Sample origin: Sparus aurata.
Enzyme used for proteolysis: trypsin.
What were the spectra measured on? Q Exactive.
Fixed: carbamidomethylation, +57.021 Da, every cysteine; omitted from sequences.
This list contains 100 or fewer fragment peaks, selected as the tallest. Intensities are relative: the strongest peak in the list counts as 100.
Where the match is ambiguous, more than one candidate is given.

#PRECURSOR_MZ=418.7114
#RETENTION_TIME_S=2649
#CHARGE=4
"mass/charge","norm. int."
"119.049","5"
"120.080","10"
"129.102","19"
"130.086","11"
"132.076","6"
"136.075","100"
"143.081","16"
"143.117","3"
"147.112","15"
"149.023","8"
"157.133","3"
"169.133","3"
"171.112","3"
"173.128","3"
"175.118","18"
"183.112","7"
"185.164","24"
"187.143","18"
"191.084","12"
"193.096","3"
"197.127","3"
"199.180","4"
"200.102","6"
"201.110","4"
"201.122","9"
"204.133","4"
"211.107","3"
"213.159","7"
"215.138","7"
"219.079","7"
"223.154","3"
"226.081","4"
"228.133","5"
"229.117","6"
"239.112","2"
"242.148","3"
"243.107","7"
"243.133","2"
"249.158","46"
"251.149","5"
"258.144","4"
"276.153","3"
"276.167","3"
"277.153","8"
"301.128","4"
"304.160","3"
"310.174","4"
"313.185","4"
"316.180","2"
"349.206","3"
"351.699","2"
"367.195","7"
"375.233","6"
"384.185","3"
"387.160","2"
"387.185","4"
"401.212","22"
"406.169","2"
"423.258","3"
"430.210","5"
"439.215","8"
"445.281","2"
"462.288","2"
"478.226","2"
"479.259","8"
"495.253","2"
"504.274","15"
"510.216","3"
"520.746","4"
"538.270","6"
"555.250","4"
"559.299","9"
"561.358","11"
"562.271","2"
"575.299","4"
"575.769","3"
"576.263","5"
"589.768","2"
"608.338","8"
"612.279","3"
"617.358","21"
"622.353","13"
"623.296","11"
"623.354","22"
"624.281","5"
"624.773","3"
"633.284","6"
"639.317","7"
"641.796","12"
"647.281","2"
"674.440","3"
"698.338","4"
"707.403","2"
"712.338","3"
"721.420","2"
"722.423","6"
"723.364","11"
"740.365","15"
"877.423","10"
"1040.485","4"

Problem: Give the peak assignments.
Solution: y1+ (175.118); y2+ (304.160); y3+ (401.212); y3++ (201.110); y4+ (538.270); y5+ (639.317); y6+ (740.365); y7+ (877.423); y7++ (439.215); y8+ (1040.485); y8++ (520.746); y10++ (641.796); y11++ (698.338); b2+ (277.153); b4+ (504.274); y3-NH3+ (384.185); y7-H2O++ (430.210); y9-H2O++ (575.769); y9-NH3++ (576.263); y10-NH3++ (633.284); a2+ (249.158); int(NQY) (406.169); imm Y (136.075)

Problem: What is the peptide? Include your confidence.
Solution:
1) LYLNQYHTTHPER	99%

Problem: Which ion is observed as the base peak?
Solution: Assignment for m/z 136.075: imm Y, i.e. the immonium ion of tyrosine.

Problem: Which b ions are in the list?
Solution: b2 and b4.

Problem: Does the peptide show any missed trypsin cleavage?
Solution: Missed cleavages: none.

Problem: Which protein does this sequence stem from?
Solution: GDP-mannose pyrophosphorylase Aa (GMPPA, A0A671XDT0), residues 290 to 302.